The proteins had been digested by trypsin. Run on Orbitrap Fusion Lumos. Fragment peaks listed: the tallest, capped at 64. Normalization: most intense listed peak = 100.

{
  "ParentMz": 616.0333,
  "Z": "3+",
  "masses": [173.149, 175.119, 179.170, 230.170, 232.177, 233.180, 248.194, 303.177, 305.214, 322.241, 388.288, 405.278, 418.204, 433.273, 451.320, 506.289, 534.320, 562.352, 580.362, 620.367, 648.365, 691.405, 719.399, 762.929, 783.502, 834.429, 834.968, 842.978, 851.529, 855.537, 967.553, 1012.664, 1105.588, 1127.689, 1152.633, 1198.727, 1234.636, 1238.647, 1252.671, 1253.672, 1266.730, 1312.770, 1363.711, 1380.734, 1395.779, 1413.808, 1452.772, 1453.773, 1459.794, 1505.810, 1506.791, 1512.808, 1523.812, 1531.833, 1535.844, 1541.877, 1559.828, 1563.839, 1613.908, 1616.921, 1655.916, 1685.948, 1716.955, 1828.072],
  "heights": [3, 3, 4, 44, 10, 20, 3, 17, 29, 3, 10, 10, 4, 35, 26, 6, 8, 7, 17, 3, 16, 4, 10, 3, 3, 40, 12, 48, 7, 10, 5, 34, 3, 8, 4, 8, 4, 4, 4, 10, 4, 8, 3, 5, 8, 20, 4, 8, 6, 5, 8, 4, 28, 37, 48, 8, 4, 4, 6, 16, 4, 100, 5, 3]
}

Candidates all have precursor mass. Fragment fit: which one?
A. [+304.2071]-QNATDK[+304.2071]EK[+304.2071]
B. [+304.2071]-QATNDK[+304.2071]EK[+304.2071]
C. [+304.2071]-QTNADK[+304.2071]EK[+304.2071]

C, peptide [+304.2071]-QTNADK[+304.2071]EK[+304.2071]. For the b and y ions, the match counts are 10 for A, 10 for B and 14 for C.

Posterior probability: 0.99
Annotated peaks: {"y1": 451.320, "y2": 580.362, "y3": 1012.664, "y4": 1127.689, "y5": 1198.727, "y6": 1312.770, "y7": 1413.808, "b1": 433.273, "b2": 534.320, "b3": 648.365, "b4": 719.399, "b5": 834.429, "b6": 1266.730, "b7": 1395.779, "y2-H2O": 562.352, "a1": 405.278, "a3": 620.367, "a4": 691.405, "whole tag": 305.214}